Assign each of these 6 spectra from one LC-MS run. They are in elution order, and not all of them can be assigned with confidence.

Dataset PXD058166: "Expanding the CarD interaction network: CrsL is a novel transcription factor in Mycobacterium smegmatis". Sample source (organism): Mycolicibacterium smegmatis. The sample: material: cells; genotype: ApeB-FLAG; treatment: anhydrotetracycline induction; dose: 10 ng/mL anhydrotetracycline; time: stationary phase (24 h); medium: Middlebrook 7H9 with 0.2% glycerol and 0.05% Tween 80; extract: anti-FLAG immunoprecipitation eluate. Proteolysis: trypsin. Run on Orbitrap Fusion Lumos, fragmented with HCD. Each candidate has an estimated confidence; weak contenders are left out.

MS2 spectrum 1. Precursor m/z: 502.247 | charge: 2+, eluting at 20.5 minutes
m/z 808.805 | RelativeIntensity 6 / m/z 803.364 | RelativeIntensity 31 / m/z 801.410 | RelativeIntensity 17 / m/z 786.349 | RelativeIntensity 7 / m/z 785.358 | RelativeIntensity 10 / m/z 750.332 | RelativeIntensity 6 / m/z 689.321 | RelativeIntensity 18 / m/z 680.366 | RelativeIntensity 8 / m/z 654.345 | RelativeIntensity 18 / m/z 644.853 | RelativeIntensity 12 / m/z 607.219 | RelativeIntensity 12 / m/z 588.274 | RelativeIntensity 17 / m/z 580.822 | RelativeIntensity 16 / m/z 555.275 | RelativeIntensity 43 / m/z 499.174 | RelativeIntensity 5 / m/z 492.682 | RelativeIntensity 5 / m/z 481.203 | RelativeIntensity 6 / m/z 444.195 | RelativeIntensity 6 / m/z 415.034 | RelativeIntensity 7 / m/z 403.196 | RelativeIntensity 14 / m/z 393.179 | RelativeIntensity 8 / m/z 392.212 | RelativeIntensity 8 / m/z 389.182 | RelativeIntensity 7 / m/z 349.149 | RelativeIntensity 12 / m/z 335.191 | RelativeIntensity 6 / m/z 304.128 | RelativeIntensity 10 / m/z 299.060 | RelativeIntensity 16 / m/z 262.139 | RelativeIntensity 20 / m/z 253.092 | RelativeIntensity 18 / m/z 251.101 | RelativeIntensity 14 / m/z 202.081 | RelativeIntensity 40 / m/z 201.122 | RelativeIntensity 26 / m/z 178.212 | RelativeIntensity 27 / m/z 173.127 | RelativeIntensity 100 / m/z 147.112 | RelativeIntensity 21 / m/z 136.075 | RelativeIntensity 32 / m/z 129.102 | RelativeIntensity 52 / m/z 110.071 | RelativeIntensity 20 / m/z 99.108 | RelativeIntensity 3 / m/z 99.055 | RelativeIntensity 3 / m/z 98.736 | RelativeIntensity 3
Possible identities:
* SNFVYGSTK at M+1 - highly likely
Formula: C45H67N11O15
Cleavages seen: 6 of 8
Fragment matches: y1-H2O at 129.102; imm Y at 136.075; y1 at 147.112; b2 at 202.081; y3 at 335.191; b3 at 349.149; y4 at 392.212; y5 at 555.275; y6 at 654.345; y7 at 801.410

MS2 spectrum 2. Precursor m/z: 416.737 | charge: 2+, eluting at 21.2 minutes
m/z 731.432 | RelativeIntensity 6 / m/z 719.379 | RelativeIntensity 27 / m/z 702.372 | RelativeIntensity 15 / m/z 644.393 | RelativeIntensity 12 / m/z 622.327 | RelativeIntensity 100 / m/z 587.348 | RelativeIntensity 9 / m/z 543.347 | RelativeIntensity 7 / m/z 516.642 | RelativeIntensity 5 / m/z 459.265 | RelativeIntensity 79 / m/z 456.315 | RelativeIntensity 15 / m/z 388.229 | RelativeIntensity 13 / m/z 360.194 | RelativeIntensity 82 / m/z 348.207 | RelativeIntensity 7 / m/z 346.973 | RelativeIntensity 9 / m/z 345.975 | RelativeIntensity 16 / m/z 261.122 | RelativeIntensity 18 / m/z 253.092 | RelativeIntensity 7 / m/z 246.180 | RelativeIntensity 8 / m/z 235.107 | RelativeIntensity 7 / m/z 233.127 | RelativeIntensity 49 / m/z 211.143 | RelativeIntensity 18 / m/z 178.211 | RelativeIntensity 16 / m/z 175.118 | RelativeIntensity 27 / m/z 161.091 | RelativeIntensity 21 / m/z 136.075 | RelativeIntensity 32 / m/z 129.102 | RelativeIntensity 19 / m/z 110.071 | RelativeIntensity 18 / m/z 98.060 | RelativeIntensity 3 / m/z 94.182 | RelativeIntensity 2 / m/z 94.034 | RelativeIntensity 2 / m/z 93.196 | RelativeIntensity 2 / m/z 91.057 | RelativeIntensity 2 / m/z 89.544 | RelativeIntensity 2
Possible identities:
* LPYAVNR - highly likely
Formula: C38H61N11O10
Cleavages seen: 5 of 6
Fragment matches: imm Y at 136.075; y1 at 175.118; b2 at 211.143; int(PY-CO) at 233.127; int(YA) at 235.107; int(PY) at 261.122; y6 2+ at 360.194; y3 at 388.229; y4 at 459.265; y5 at 622.327; y6 at 719.379

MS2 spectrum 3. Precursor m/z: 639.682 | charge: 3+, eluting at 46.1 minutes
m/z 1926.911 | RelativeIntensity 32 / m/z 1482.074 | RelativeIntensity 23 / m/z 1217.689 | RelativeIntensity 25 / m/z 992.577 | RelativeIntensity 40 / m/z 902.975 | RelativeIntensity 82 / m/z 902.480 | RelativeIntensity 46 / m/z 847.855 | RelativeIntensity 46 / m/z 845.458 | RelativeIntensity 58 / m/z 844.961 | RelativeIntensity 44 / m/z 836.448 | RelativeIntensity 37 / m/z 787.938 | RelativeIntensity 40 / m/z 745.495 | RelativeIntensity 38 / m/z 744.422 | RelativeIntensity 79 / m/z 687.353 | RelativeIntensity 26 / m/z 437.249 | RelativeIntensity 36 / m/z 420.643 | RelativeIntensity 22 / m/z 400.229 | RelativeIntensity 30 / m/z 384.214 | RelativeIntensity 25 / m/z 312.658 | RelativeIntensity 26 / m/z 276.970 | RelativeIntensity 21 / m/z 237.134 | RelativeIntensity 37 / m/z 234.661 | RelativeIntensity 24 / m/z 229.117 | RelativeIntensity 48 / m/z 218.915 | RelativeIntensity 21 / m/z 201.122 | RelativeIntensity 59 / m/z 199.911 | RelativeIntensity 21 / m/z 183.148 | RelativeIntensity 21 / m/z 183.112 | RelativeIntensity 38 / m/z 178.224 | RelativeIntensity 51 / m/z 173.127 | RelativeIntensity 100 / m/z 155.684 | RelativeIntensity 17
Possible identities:
* IDNSPAAEKSFALIEIAK - about even
Fragment matches: a2 at 201.122; b2 at 229.117; y14 2+ at 744.422; y15 2+ at 787.938; y16-NH3 2+ at 836.448; y16 2+ at 844.961; y16 2+ isotope at 845.458; y17 2+ at 902.480; y17 2+ isotope at 902.975

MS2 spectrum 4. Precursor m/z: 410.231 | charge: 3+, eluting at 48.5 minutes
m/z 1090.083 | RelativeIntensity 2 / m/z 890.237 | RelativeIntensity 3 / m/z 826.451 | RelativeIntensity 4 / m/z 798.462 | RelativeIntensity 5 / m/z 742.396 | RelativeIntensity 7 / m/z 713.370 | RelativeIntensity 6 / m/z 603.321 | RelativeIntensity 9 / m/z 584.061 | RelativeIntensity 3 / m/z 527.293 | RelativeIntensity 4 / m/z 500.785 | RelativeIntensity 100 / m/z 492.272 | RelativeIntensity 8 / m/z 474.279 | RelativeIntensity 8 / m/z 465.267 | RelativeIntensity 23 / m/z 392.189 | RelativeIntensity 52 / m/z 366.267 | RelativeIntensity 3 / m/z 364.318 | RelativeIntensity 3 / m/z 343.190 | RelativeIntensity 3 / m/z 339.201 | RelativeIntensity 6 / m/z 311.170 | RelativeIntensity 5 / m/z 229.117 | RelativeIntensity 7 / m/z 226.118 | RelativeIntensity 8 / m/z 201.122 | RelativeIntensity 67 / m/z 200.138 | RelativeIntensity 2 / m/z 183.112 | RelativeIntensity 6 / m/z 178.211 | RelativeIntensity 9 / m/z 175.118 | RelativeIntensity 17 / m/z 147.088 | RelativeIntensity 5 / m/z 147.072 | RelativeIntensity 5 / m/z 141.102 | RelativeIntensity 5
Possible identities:
* DLAGLREWIR - highly likely
Formula: C55H89N17O15
Cleavages seen: 5 of 9
Fragment matches: y1 at 175.118; a2 at 201.122; b2 at 229.117; y7 2+ at 465.267; y3 at 474.279; y8-NH3 2+ at 492.272; y8 2+ at 500.785; y4 at 603.321; y5-NH3 at 742.396

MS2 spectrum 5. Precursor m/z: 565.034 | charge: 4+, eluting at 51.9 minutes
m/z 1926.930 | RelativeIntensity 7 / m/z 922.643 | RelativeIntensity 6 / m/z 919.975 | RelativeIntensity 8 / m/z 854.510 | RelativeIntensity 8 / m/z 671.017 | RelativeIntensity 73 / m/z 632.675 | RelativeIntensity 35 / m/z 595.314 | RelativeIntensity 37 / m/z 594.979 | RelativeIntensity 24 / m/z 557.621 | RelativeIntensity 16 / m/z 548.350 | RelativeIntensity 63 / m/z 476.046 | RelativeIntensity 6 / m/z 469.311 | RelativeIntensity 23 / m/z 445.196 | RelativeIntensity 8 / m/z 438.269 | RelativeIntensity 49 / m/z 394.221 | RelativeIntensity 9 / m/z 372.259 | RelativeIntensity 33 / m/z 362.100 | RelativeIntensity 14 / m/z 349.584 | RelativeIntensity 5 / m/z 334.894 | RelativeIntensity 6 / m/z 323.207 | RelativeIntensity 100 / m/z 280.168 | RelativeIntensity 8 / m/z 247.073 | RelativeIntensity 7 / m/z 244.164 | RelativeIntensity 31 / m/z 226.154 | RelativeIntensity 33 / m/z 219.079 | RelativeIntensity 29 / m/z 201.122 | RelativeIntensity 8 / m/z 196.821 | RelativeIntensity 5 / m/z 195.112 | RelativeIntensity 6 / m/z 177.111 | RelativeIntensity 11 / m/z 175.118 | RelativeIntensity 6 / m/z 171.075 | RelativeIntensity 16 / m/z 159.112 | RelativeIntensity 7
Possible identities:
* DMDLLERLPEEEVELRDR - highly likely
Formula: C94H157N27O35S
Cleavages seen: 6 of 17
Fragment matches: y1 at 175.118; a2 at 219.079; b2 at 247.073; y4 2+ at 280.168; b3 at 362.100; y6 2+ at 394.221; y14 3+ at 594.979; y14 3+ isotope at 595.314; y15 3+ at 632.675; y16 3+ at 671.017

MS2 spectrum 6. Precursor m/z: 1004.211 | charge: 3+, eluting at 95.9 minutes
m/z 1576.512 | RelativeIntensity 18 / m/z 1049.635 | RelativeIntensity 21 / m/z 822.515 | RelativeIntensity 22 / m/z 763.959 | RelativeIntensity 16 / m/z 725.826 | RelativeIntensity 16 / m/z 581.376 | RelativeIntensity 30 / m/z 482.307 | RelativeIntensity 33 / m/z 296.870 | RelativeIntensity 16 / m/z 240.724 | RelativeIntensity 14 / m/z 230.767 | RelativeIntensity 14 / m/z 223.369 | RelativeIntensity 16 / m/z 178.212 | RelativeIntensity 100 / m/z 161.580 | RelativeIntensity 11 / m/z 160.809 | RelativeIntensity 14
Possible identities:
* YNSLDMSESLLLAATPALAGAVGLAVPLPR - about even
Fragment matches: y4 at 482.307; y5 at 581.376; y8 at 822.515; y11 at 1049.635